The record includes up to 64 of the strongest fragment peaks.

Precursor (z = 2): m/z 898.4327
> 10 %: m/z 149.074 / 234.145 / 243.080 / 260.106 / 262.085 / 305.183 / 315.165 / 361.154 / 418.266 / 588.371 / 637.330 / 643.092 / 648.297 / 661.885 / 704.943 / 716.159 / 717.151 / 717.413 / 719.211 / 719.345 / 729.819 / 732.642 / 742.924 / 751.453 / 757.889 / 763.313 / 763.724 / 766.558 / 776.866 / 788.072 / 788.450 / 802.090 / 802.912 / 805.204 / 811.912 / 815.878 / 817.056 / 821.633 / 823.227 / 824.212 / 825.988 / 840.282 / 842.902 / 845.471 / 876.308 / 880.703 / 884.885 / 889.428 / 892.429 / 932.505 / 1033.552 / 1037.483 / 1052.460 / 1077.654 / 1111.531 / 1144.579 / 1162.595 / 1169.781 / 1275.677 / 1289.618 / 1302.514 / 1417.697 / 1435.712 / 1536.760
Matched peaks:
- 234.145: y2 +SK
- 305.183: y3 +A
- 418.266: y4 +L
- 588.371: y6 +AV
- 717.413: y7 +E
- 788.450: y8 +A
- 845.471: y9 +G
- 932.505: y10 +S
- 1033.552: y11 +T
- 1162.595: y12 +E
- 1275.677: y13 +L
- 1435.712: y14 +C(cam)
- 1536.760: y15 +T
- 260.106: b2 +MQ
- 361.154: b3 +T
- 763.313: b6 +C(cam)LE
- 1144.579: y12-H2O
- 1417.697: y14-H2O
- 243.080: b2-NH3
- 889.428: parent-H2O^2
- 262.085: internal TC(cam)
Peptide call: MQTC(cam)LETSGAEAVLASK (confidence 0.99)
Modifications: carbamidomethylation on C4; Share of listed intensity explained: 55%; Bond coverage: 13 of 16; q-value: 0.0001; Protein's organism: Toxoplasma gondii; Observed mass: 1794.851 Da

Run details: The sample material stems from Toxoplasma gondii ME49. Biotinylated proteins enriched on streptavidin magnetic beads, separated by SDS-PAGE, in-gel reduced, alkylated and trypsin-digested; peptides analysed by LC-MS/MS on Orbitrap Astral and Orbitrap Eclipse. Enzyme used for proteolysis: trypsin.